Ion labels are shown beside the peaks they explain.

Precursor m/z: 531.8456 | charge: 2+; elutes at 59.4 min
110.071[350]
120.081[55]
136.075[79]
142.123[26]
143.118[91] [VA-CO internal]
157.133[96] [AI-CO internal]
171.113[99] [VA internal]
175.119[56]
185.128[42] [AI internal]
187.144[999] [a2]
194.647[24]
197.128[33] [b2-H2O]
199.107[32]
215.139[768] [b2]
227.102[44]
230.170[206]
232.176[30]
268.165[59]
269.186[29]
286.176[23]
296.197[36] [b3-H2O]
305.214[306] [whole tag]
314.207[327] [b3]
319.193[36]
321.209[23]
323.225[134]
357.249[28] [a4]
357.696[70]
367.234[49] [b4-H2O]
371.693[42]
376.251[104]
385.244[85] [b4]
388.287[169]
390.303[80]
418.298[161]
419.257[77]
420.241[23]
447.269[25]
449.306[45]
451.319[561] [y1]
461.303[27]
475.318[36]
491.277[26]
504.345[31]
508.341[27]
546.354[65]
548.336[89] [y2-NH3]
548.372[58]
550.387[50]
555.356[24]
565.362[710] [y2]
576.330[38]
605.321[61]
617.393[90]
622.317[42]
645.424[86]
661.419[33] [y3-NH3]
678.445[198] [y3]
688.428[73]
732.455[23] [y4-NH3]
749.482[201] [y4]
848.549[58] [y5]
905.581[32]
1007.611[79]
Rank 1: TIVAINK(tmtpro)
Estimated probability: 98%
Modifications: a TMTpro tag on K7 | Molecular formula: C42[13C]7H88N10[15N]2O13 | Theoretical neutral mass: 1061.6769 Da | Mass error: -0.3 ppm | Intensity explained: 63% | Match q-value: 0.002 | From protein: Electron transfer flavoprotein subunit alpha, mitochondrial (Etfa, Q99LC5) | Precursor neutral mass: 1061.677 Da | Stretches of unproven order: T1-I2

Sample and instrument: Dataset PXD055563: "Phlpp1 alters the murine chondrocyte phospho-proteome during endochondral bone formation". Sample origin: Mus musculus. Sample details: material: chondrocytes; extract: total protein (unenriched); fraction: 05. Protease used: trypsin. Mass spectrometer: Orbitrap Fusion Lumos.